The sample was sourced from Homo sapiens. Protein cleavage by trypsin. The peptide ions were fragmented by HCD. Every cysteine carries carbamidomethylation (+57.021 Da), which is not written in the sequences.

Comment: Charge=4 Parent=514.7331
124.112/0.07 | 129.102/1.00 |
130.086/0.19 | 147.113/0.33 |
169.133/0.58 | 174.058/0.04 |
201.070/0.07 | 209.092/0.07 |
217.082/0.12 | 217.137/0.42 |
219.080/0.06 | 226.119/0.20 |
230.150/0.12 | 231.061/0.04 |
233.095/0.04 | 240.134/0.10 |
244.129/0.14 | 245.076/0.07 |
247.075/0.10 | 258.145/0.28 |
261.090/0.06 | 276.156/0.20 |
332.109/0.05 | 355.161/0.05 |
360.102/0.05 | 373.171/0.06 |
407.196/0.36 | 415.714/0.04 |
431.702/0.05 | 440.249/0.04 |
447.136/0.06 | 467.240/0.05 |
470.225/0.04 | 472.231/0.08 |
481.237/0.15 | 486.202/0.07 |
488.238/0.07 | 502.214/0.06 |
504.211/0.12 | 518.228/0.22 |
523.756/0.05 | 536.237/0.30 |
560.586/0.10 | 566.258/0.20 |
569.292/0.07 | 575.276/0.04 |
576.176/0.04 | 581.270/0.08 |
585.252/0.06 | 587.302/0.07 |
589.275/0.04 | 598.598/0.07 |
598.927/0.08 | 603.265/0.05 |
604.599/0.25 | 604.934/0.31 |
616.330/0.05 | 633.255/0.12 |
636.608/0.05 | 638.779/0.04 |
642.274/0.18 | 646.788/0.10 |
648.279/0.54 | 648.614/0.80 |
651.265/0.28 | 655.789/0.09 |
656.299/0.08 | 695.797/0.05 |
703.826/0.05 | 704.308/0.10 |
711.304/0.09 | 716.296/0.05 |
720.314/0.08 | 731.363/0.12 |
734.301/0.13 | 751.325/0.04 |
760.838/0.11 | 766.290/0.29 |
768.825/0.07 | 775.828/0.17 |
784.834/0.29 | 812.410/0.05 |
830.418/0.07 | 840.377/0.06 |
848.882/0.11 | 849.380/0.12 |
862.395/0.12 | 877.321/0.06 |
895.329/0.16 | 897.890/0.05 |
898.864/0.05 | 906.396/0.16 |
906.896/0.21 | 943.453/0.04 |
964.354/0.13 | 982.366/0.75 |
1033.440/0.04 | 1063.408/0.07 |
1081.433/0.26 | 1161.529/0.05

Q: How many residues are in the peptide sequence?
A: Residue count: 17.

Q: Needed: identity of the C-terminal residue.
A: K = lysine.

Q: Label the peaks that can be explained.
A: 147.113: y1 +K, 276.156: y2 +E, 407.196: y3 +M, 536.237: y4 +E, 651.265: y5 +D, 766.290: y6 +D, 895.329: y7 +E, 982.366: y8 +S, 1081.433: y9 +V, 655.789: y11^2+ +TK, 720.314: y12^2+ +E, 784.834: y13^2+ +E, 848.882: y14^2+ +K, 566.258: y14^3+, 906.396: y15^2+ +D, 604.599: y15^3+, 648.279: y16^3+ +M, 760.838: b13^2+, 129.102: y1-18, 130.086: y1-17, 258.145: y2-18, 518.228: y4-18, 633.255: y5-18, 877.321: y7-18, 964.354: y8-18, 646.788: y11-18^2+, 711.304: y12-18^2+, 775.828: y13-18^2+, 840.377: y14-17^2+, 897.890: y15-17^2+, 217.137: a2, 217.082: int SE, 219.080: int MD-28, 230.150: int TK, 231.061: int DD, 233.095: int EM-28, 244.129: int DK, 245.076: int ED, 247.075: int MD, 261.090: int EM, 332.109: int SED, 355.161: int DKE-18, 360.102: int EDD, 373.171: int DKE, 447.136: int SEDD, 488.238: int KEET, 502.214: int DKEE, 504.211: int MDKE, 604.934: y15^3+ M+1, 648.614: y16^3+ M+1, 849.380: y14^2+ M+1, 906.896: y15^2+ M+1

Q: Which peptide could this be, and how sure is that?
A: IMDKEETKVSEDDEMEK
Estimated confidence: high